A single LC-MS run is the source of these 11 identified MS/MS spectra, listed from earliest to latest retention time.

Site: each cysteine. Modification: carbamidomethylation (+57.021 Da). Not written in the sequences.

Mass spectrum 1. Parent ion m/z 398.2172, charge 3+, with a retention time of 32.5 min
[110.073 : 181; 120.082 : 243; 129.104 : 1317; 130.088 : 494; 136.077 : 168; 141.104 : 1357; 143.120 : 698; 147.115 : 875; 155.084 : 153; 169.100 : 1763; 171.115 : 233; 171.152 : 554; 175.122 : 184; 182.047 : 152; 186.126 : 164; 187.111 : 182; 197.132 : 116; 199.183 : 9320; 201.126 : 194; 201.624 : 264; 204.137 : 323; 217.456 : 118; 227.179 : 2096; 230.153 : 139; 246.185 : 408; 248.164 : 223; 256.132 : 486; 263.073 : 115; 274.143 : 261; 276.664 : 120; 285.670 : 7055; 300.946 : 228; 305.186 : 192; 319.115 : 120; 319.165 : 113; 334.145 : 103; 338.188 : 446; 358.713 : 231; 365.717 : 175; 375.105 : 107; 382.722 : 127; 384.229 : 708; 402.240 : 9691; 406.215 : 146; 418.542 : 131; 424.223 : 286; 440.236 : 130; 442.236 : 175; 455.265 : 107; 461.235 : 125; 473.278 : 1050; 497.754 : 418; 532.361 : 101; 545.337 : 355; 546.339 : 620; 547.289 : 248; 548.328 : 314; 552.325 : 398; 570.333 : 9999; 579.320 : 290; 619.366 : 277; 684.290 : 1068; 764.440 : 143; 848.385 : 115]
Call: VVDDGKGFEVK
Probability correct: 90%
Not ruled out: none in contention
Molecular formula: C53H85N13O18
What each peak is: y1-H2O = 129.104 | y1 = 147.115 | a2 = 171.152 | y1-NH3 = 130.088 | y9^2 = 497.754 | y2 = 246.185 | y5 = 579.320 | y10^2 = 547.289 | F immonium = 120.082 | y7 = 764.440 | y8^2 = 440.236 | y7^2 = 382.722

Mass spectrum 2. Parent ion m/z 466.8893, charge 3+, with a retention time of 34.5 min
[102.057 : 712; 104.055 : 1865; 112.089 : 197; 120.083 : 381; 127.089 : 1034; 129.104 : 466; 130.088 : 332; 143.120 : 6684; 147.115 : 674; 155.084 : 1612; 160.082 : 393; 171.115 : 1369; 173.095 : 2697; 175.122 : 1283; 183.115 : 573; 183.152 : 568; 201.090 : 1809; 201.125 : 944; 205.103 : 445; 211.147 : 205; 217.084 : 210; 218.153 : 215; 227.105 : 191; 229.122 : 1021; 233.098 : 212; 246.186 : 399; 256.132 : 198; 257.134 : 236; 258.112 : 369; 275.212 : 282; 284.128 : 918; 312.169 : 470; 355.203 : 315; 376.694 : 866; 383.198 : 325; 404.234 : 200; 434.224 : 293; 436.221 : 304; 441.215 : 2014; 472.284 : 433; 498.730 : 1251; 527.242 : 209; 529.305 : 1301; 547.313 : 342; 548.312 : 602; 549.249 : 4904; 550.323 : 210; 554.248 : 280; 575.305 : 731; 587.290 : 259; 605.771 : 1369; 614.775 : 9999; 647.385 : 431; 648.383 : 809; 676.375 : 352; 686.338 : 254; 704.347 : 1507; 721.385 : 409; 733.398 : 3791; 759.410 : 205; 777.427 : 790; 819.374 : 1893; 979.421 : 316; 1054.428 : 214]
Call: GLMTDEERYER
Probability correct: 99%
Not ruled out: none in contention
Molecular formula: C57H91N17O22S
What each peak is: y9^2 = 614.775 | a2 = 143.120 | y8^2 = 549.249 | y6^2 = 441.215 | M immonium = 104.055 | b2 = 171.115 | y9-H2O^2 = 605.771 | y1 = 175.122 | y7^2 = 498.730 | y5^2 = 376.694 | E immonium = 102.057 | y4^2 = 312.169 | internal-MT-CO = 205.103 | y7-NH3 = 979.421 | internal-MT = 233.098 | internal-TD = 217.084 | R-NH3 immonium = 112.089
Likely co-fragmented peptide: AEGFGPEVK, 2+, precursor 467.24. Ions: y1 = 147.115 | b2 = 201.090 | y2 = 246.186 | b3 = 258.112 | y4 = 472.284 | y5 = 529.305 | y6 = 676.375 | y7 = 733.398

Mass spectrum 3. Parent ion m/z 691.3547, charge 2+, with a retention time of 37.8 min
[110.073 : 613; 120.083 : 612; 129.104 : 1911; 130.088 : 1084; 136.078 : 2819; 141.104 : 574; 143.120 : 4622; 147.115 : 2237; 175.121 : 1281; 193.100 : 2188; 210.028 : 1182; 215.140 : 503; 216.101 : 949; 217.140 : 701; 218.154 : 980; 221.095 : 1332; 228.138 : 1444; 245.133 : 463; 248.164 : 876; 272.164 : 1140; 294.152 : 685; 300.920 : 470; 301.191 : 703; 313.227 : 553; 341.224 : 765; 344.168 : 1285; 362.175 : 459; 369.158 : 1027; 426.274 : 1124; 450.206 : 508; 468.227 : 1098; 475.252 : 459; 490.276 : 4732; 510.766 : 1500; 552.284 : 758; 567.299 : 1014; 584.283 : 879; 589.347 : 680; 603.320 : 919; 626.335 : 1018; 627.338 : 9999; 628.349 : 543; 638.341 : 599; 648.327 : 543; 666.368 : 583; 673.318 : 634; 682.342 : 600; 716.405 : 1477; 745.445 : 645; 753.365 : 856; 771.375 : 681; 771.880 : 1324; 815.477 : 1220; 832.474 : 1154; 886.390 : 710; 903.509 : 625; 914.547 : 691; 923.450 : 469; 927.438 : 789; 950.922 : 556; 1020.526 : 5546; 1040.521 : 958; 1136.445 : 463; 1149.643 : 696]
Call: LTM(ox)PGIDQATYR
Probability correct: 90%
Not ruled out: none in contention
Molecular formula: C59H96N16O20S
What each peak is: y9 = 1020.526 | Y immonium = 136.078 | y9^2 = 510.766 | b3-H2O = 344.168 | y1 = 175.121 | y10^2 = 584.283 | y6 = 753.365 | y10-CH4SO^2 = 552.284 | precursor-H2O^2 = 682.342 | y5 = 638.341 | b2 = 215.140 | y8 = 923.450 | b3 = 362.175

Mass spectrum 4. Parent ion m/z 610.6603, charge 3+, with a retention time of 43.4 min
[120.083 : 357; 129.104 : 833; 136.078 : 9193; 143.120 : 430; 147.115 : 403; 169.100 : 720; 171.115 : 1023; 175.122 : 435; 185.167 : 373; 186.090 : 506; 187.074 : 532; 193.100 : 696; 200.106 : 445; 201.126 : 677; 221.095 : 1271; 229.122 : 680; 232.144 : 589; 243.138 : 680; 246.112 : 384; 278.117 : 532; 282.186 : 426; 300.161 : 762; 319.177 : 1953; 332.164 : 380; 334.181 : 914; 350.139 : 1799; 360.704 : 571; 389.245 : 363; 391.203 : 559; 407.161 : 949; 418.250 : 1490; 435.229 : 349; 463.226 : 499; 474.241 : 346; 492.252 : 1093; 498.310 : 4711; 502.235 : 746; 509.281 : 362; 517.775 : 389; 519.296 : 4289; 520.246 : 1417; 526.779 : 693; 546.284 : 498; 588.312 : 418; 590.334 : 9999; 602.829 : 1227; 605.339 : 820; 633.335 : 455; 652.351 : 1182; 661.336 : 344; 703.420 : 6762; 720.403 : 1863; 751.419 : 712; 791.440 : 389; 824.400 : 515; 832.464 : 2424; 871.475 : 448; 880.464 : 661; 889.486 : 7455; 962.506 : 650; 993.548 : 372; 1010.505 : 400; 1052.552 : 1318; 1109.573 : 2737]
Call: SGTPAIGVGQGNAPAYIEK
Probability correct: 90%
Not ruled out: none in contention
Molecular formula: C80H128N22O27
What each peak is: Y immonium = 136.078 | y6 = 720.403 | y1-H2O = 129.104 | y5-H2O = 605.339 | y9 = 962.506 | y6^2 = 360.704 | y1 = 147.115 | y7 = 791.440 | b3 = 246.112 | y3 = 389.245 | b6-H2O = 509.281

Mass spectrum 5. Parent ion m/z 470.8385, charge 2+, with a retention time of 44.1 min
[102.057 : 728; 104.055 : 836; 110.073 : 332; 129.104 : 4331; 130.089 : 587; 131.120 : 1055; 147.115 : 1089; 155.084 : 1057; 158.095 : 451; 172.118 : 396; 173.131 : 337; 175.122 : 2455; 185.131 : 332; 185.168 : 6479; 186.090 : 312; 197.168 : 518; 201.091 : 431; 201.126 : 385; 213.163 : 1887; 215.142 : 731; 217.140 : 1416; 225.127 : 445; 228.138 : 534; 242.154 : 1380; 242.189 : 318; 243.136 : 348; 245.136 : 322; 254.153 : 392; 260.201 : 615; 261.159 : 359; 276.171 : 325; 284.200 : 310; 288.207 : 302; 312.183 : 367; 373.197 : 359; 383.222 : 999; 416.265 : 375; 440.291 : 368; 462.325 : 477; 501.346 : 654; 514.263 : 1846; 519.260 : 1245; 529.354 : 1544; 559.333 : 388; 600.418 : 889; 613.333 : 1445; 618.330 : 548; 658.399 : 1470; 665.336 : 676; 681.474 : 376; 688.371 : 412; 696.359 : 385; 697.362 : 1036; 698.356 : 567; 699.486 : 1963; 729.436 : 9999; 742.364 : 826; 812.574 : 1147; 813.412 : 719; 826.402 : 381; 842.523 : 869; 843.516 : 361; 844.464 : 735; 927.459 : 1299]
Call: KLVVAGLIK
Probability correct: 90%
Not ruled out: none in contention
Molecular formula: C45H85N11O10
What each peak is: y1-H2O = 129.104 | y7 = 699.486 | y8 = 812.574 | y1 = 147.115 | y6 = 600.418 | y5 = 501.346 | y2 = 260.201 | y1-NH3 = 130.089 | precursor-NH3^2 = 462.325 | b7 = 681.474 | b2 = 242.189

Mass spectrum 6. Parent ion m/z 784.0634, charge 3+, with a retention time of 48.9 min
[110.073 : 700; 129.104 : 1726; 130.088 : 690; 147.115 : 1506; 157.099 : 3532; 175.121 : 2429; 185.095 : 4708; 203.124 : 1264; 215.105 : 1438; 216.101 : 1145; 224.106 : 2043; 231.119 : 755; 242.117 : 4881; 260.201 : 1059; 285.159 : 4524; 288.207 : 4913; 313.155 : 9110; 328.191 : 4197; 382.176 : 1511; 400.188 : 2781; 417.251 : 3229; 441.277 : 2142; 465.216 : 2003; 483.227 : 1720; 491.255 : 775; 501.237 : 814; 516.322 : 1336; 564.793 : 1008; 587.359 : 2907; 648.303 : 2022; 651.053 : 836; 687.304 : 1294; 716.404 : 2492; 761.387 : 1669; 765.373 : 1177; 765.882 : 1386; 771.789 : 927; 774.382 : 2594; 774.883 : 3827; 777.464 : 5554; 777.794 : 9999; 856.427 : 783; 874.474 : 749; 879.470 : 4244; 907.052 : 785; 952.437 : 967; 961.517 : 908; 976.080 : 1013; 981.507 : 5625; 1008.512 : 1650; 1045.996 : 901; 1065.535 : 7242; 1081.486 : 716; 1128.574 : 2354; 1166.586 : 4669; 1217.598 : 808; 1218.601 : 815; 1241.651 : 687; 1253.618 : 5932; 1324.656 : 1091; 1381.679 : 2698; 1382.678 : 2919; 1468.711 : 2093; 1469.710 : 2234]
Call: AEAARDELKTALEGEDFEDIK
Probability correct: 90%
Not ruled out: none in contention
Molecular formula: C100H160N26O39
What each peak is: y1-H2O = 129.104 | y1 = 147.115 | y2 = 260.201 | y8 = 952.437 | b19^2 = 1045.996 | b8 = 856.427 | y9 = 1081.486 | y1-NH3 = 130.088

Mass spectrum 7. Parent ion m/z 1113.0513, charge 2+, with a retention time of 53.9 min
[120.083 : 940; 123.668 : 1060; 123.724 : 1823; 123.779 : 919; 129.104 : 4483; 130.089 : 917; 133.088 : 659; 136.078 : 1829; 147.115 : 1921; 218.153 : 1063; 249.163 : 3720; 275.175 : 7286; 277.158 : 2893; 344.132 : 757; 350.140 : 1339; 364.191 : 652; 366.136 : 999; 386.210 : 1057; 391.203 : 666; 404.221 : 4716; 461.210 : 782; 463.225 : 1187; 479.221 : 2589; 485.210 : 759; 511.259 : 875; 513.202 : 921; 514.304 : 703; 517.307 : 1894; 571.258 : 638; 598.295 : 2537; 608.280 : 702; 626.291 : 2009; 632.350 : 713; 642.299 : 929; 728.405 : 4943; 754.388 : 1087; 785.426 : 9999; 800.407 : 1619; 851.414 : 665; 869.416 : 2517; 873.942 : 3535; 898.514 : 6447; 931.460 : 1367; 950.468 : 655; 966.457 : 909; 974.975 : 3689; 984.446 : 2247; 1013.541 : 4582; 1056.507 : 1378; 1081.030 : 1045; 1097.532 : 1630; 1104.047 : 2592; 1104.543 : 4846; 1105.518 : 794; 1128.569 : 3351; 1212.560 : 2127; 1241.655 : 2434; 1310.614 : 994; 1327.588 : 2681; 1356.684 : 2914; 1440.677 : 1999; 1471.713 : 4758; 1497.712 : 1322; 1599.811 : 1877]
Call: LYSDFKDDLDDLGPNLEGAK
Probability correct: 99%
Not ruled out: none in contention
Molecular formula: C98H149N23O36
What each peak is: y8 = 785.426 | y3 = 275.175 | y9 = 898.514 | y7 = 728.405 | precursor-NH3^2 = 1104.543 | y14 = 1471.713 | y4 = 404.221 | y10 = 1013.541 | y1-H2O = 129.104 | a2 = 249.163 | y18^2 = 974.975 | y16^2 = 873.942 | y11 = 1128.569 | y13 = 1356.684 | b2 = 277.158 | b11 = 1327.588 | precursor-H2O^2 = 1104.047 | b4 = 479.221 | a5 = 598.295 | b7 = 869.416 | y12 = 1241.655 | b8 = 984.446 | b10 = 1212.560 | b5 = 626.291 | b12 = 1440.677 | y1 = 147.115 | y5 = 517.307 | y15 = 1599.811 | Y immonium = 136.078 | b9 = 1097.532 | y15^2 = 800.407 | y19^2 = 1056.507 | y17^2 = 931.460 | internal-SDF = 350.140 | b6 = 754.388 | y2 = 218.153 | y4-H2O = 386.210 | internal-YSD = 366.136 | F immonium = 120.083 | internal-YSDF = 513.202 | y1-NH3 = 130.089 | y18-NH3^2 = 966.457 | internal-PNLEG = 511.259 | b4-H2O = 461.210 | b5-H2O = 608.280 | internal-DFK = 391.203 | b7-H2O = 851.414 | b3 = 364.191

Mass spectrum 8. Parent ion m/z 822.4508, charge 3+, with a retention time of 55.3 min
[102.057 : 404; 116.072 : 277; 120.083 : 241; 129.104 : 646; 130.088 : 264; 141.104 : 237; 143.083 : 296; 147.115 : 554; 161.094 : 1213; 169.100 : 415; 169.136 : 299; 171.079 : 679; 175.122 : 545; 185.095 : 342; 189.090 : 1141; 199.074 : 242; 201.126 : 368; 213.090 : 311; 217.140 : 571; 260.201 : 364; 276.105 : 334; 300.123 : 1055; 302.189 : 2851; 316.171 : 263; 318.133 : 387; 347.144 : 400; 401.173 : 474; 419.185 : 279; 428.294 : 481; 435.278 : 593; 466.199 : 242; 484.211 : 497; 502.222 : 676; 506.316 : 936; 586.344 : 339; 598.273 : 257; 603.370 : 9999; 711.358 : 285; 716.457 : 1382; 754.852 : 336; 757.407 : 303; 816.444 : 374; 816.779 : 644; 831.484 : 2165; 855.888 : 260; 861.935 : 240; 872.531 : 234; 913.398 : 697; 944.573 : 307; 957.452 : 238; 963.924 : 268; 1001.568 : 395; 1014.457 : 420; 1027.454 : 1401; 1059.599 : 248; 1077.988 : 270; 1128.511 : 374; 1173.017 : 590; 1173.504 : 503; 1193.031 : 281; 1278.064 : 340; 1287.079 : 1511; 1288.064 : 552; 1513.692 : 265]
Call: MIDHTLLKPDATQEEIEQLIK
Probability correct: 90%
Not ruled out: none in contention
Molecular formula: C108H181N27O36S
What each peak is: y1-H2O = 129.104 | precursor-NH3^3 = 816.779 | a2 = 217.140 | y1 = 147.115 | E immonium = 102.057 | y8 = 1001.568 | precursor-H2O^3 = 816.444 | y2 = 260.201 | y13^2 = 757.407 | b6 = 711.358 | y1-NH3 = 130.088 | b5 = 598.273 | b15^2 = 861.935

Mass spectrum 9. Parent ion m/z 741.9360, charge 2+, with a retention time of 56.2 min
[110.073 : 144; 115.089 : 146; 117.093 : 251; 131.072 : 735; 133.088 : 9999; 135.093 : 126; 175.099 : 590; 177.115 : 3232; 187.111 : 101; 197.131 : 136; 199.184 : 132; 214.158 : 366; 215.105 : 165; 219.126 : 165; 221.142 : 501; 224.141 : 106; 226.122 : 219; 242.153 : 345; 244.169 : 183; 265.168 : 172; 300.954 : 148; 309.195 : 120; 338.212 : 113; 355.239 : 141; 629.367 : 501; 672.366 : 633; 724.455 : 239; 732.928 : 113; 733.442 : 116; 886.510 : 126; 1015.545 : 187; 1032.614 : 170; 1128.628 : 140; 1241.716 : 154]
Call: QIILETIPGLEEK
Probability correct: 90%
Not ruled out: none in contention
Molecular formula: C67H115N15O22
What each peak is: y6 = 672.366 | a2 = 214.158 | b2 = 242.153 | y9 = 1015.545 | y11 = 1241.716 | b3 = 355.239 | y10 = 1128.628 | b3-NH3 = 338.212 | precursor-H2O^2 = 732.928 | b2-H2O = 224.141

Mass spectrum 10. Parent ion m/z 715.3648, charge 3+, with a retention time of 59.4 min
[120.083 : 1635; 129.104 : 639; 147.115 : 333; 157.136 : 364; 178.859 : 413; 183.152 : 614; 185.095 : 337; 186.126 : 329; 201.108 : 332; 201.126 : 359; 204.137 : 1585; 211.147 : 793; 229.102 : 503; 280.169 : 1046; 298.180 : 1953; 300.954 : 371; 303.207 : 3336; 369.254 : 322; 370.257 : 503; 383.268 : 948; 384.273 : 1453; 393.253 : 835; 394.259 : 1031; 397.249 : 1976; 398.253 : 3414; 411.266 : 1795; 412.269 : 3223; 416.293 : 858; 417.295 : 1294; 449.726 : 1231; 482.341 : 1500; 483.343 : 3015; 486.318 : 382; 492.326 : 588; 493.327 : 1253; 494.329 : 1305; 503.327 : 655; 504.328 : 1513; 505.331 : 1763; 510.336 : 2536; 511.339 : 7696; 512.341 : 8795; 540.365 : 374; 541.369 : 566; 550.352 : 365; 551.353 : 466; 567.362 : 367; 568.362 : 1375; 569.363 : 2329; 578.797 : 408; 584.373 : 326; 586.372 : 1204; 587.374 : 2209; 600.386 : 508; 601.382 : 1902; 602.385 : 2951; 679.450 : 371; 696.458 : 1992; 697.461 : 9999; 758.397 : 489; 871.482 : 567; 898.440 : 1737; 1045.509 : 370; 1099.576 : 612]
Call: KWSLNELPMFPESYQFK
Probability correct: 90%
Not ruled out: none in contention
Molecular formula: C102H146N22O27S
What each peak is: y7 = 898.440 | F immonium = 120.083 | y7^2 = 449.726 | y1-H2O = 129.104 | b9 = 1099.576 | b7 = 871.482 | b6 = 758.397 | y8 = 1045.509 | y1 = 147.115

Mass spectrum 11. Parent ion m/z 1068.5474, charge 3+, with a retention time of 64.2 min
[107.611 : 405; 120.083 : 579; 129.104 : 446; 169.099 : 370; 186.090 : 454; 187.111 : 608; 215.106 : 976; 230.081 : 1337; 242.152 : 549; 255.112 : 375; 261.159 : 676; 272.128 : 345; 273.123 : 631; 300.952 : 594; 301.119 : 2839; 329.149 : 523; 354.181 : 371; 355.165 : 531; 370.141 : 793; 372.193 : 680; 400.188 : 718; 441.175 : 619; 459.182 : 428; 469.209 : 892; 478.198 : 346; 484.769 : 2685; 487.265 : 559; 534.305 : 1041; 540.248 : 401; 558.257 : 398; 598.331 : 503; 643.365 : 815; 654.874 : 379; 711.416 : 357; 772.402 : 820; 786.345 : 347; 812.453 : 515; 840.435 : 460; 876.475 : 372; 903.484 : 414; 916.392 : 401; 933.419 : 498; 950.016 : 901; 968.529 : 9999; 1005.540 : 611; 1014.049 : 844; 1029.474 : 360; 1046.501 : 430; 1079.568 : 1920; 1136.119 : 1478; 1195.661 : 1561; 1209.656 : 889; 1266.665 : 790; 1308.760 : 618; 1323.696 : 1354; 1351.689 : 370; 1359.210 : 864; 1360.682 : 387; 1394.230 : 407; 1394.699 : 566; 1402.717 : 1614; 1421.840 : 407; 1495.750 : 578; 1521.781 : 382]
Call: VDGGASANNFLMQFQSDLLQVPVERPENK
Probability correct: 99%
Not ruled out: none in contention
Molecular formula: C139H219N39O46S
What each peak is: y8 = 968.529 | internal-DGGA = 301.119 | y8^2 = 484.769 | y18^2 = 1079.568 | y24^2 = 1402.717 | y10 = 1195.661 | y19^2 = 1136.119 | y22^2 = 1323.696 | internal-DGG = 230.081 | y9^2 = 534.305 | b2 = 215.106 | y16^2 = 950.016 | b6-H2O = 469.209 | y20^2 = 1209.656 | y23^2 = 1359.210 | y17^2 = 1014.049 | y6 = 772.402 | y5 = 643.365 | y21^2 = 1266.665 | b5 = 400.188 | y3-H2O = 372.193 | y2 = 261.159 | internal-SAN = 273.123 | y11 = 1308.760 | y17-NH3^2 = 1005.540 | a2 = 187.111 | F immonium = 120.083 | y4 = 487.265 | internal-LQ = 242.152 | b4 = 329.149 | y14^2 = 812.453 | y10^2 = 598.331 | b10 = 933.419 | internal-AN = 186.090 | y1-H2O = 129.104 | b11 = 1046.501 | y24-NH3^2 = 1394.230 | y12 = 1421.840 | b7-H2O = 540.248 | b10-NH3 = 916.392 | b7 = 558.257 | y11^2 = 654.874 | internal-SAN-H2O = 255.112 | y15^2 = 876.475 | b11-NH3 = 1029.474 | y12^2 = 711.416 | b9 = 786.345 | internal-FQSD = 478.198 | b3 = 272.128

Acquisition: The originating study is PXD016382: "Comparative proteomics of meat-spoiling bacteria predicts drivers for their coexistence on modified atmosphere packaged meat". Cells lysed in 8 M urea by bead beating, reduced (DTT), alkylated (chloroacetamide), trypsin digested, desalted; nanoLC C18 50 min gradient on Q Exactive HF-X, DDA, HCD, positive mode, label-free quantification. Sample conditions: material: bacterial cells; medium: meat simulation medium; time: exponential growth phase. Digested with trypsin. Precursors were fragmented using HCD; instrument: Q Exactive HF-X.